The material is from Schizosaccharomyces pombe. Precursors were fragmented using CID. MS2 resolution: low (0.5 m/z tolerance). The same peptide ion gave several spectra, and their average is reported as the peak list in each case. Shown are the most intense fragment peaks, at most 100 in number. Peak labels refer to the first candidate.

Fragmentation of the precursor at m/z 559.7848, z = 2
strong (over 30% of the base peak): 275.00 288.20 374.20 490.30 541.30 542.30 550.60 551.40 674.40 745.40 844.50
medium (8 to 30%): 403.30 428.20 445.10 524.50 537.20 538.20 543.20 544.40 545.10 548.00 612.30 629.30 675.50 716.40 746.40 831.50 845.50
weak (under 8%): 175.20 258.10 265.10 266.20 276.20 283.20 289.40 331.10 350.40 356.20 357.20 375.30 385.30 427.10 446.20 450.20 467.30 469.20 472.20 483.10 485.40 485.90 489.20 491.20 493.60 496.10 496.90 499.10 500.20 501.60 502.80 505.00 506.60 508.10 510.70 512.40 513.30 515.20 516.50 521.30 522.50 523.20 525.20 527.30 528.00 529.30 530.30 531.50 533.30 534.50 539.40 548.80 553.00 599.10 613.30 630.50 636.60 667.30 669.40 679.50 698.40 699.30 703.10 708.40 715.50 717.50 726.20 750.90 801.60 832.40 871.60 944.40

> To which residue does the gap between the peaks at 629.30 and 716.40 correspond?
The observed gap, 87.10, agrees with the residue mass of serine (S), 87.03.

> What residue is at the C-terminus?
R = arginine.

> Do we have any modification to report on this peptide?
Yes, the peptide bears carbamidomethylation on C2.

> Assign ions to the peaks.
{"y1+ +R": 175.20, "y2+ +L": 288.20, "y3+ +D": 403.30, "y4+ +S": 490.30, "y6+ +IA": 674.40, "y7+ +A": 745.40, "y8+ +V": 844.50, "b2+ +NC(cam)": 275.00, "b3+ +V": 374.20, "b4+ +A": 445.10, "b6+ +IA": 629.30, "b7+ +S": 716.40, "b8+ +D": 831.50, "b9+ +L": 944.40, "b2-NH3+": 258.10, "b3-H2O+": 356.20, "b3-NH3+": 357.20, "b4-H2O+": 427.10, "b4-NH3+": 428.20, "b6-NH3+": 612.30, "b7-H2O+": 698.40, "prec-H2O++": 550.60, "b3+ isotope": 375.30, "b4+ isotope": 446.20, "y4+ isotope": 491.20, "b6-NH3+ isotope": 613.30, "y6+ isotope": 675.50, "b7+ isotope": 717.50, "y7+ isotope": 746.40, "b8+ isotope": 832.40, "y8+ isotope": 845.50}

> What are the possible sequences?
NC(cam)VAIASDLR
Probability correct: 99%
Close rivals: none in contention